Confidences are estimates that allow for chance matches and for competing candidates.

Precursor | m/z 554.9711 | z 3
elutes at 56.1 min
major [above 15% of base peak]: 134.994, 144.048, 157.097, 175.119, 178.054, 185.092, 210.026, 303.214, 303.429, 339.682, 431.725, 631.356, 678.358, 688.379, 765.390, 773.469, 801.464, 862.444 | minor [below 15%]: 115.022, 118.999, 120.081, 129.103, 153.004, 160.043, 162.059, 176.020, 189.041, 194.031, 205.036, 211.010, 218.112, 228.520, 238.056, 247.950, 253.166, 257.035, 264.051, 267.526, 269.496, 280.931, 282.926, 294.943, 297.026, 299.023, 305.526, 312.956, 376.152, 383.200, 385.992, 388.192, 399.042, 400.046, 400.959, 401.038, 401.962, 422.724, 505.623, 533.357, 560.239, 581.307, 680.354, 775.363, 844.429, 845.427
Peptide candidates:
- LRVFDGIPSPYDKR [0.99]
Chemical formula: C76H119N21O21
Calculated monoisotopic mass: 1661.8889 Da
Mass error: +1.5 ppm
Explained intensity: 69%
Cleavages seen: 8 of 13
Interpreted peaks: [(120.081, "immonium F"), (157.097, "int(PS-CO)"), (175.119, "y1"), (185.092, "int(PS)"), (253.166, "b2-NH3"), (303.214, "y2"), (339.682, "y5++"), (376.152, "int(PYD)"), (383.200, "y6++"), (422.724, "y7-H2O++"), (431.725, "y7++"), (560.239, "int(PSPYD)"), (581.307, "y4"), (631.356, "b5"), (678.358, "y5"), (688.379, "b6"), (765.390, "y6"), (773.469, "a7"), (801.464, "b7"), (844.429, "y7-H2O"), (862.444, "y7")]

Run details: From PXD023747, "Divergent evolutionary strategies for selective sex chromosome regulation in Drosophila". The sample was obtained from Drosophila virilis. The study asks how the dosage compensation complex selects X-chromosome binding sites in Drosophila virilis compared with D. melanogaster. FLAG-tagged virilis MSL2 was affinity-purified and its interacting proteins identified by label-free mass spectrometry against FLAG-only control pull-downs, with 4 biological replicates each. The proteins were cleaved with trypsin. Precursors were fragmented using HCD; instrument: Q Exactive HF.